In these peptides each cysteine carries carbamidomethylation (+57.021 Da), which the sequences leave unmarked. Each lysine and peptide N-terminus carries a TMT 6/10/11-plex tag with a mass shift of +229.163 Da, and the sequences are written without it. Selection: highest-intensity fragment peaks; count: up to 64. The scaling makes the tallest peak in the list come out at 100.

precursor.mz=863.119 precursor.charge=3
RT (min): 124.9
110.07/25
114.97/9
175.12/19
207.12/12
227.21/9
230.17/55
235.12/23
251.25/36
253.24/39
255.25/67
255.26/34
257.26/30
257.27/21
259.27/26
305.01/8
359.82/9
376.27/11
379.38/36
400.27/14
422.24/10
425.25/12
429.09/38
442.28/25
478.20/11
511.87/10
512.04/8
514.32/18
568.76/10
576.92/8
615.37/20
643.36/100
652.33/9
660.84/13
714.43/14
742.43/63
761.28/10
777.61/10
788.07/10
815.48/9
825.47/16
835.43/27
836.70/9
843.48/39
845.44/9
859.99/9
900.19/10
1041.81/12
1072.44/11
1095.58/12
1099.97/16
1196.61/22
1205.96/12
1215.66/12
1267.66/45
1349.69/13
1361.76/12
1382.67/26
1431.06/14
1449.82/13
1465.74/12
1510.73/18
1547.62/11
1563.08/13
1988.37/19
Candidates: {"GIGGEVTPHQDATFLYTEPLGR": "99%"}
Formula: C113[13C]4H180N29[15N]O36 | Calculated mass: 2586.3281 Da | Share of listed intensity explained: 47% | Protein match: Phytanoyl-CoA dioxygenase domain-containing protein 1 (A0A3Q2FXS6) | Position in protein: 166-187 | Species: Cyprinodon variegatus
Ion assignments: y1 (175.12) | y4 (442.28) | y7 (835.43) | y9 (1095.58) | y10 (1196.61) | y11 (1267.66) | y12 (1382.67) | y13 (1510.73) | b2 (400.27) | b4 (514.32) | b5 (643.36) | b6 (742.43) | b7 (843.48) | b11^2 (660.84) | y4-NH3 (425.25) | b7-H2O (825.47) | b11-NH3^2 (652.33) | a5 (615.37) | a6 (714.43) | a7 (815.48) | PHQD internal (478.20) | Imm-H (110.07) | tag ion (230.17)

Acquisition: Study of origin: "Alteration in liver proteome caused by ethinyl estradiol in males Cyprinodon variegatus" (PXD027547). organism=Cyprinodon variegatus. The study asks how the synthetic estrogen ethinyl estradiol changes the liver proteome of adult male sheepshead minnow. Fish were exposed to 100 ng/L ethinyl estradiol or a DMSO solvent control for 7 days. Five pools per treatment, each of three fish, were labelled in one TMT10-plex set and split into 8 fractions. Sample details: run type: fraction series; material: liver; sex: male; TMT mix: 5 ethinyl estradiol 100 ng/L pools and 5 solvent control (DMSO) pools; time: 7 days exposure. Protease: trypsin. Mass spectrometer: LTQ Orbitrap Elite.